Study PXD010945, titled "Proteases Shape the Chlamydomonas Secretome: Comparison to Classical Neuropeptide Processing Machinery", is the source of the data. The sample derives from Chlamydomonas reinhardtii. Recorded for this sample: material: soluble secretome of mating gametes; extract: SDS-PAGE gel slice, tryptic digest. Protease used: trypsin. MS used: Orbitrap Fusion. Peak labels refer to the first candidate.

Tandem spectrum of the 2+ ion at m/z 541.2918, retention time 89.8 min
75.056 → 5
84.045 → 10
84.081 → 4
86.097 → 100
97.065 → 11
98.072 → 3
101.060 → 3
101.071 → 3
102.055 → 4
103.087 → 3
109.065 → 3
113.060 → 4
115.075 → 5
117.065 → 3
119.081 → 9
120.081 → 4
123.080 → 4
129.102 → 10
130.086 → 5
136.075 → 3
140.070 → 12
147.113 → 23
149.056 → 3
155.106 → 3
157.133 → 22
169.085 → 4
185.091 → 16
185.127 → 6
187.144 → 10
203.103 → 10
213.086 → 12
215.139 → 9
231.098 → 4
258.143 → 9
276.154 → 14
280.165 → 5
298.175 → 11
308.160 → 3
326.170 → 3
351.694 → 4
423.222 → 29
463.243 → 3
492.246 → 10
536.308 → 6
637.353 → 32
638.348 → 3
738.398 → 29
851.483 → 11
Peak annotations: 147.113 y(1) +K, 276.154 y(2) +E, 423.222 y(3) +F, 536.308 y(4) +I, 637.353 y(5) +T, 738.398 y(6) +T, 851.483 y(7) +L, 231.098 b(2) +ET, 129.102 y(1)-H2O, 130.086 y(1)-NH3, 258.143 y(2)-H2O, 213.086 b(2)-H2O, 326.170 b(3)-H2O, 102.055 a(1), 203.103 a(2), 187.144 internal-TL-CO, 215.139 internal-TL, 84.045 imm E-H2O, 84.081 imm K-NH3, 86.097 imm L/I, 120.081 imm F
Assignment: ETLTTIFEK (99%)
PTMs: none; Precursor error: -1.1 ppm; Intensity explained: 68%; Bond coverage: 7 of 8; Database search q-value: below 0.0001; Protein match: UDP-glucose 4-epimerase (CHLRE_04g214502v5, A8J9S9); Protein positions: 71-79; Species: Chlamydomonas reinhardtii